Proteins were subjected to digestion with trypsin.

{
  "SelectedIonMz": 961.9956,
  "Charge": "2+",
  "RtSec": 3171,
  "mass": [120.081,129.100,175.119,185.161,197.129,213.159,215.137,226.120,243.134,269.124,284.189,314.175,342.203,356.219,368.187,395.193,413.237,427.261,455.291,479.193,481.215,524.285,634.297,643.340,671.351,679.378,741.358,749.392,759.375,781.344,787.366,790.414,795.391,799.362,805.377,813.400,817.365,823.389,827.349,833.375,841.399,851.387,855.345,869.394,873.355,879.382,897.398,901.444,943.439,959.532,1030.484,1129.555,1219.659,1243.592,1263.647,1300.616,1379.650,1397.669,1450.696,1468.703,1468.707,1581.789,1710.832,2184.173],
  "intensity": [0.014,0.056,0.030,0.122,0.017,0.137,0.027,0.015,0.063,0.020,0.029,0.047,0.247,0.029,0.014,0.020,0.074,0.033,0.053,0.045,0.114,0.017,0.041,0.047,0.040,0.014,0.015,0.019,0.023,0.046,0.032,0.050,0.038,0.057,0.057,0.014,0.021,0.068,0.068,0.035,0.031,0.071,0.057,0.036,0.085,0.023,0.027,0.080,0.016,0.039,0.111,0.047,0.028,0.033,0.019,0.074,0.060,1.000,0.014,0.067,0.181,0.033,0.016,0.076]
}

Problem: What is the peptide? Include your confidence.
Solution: VIEIAPGNVETEFSYVR
Estimated confidence: firm, 99%
Also possible: -

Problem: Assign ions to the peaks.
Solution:
- 175.119: y1
- 524.285: y4
- 671.351: y5
- 901.444: y7
- 1030.484: y8
- 1129.555: y9
- 1243.592: y10
- 1300.616: y11
- 1397.669: y12
- 1468.707: y13
- 1581.789: y14
- 1710.832: y15
- 213.159: b2
- 342.203: b3
- 455.291: b4
- 1379.650: y12-H2O
- 1450.696: y13-H2O
- 226.120: internal APG
- 243.134: internal IE
- 269.124: internal PGN
- 356.219: internal IEI
- 120.081: immonium F

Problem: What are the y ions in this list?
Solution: y1, y4, y5, y7, y8, y9, y10, y11, y12, y13, y14 and y15.